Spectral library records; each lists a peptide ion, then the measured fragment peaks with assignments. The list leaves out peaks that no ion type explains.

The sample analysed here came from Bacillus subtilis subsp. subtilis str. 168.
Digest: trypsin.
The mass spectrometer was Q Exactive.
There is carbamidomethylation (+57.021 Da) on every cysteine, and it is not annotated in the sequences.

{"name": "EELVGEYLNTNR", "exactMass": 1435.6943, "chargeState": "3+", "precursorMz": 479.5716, "msms": [[102.056, 126, "a1"], [136.076, 999, "imm Y"], [175.119, 102, "y1"], [231.095, 36, "a2"], [259.093, 211, "b2"], [354.165, 167, "b3-H2O"], [372.176, 604, "b3"], [390.207, 106, "y3"], [471.242, 142, "b4"], [487.228, 68, "y4-NH3"], [504.253, 326, "y4"]]}
Confidence: confident, 99%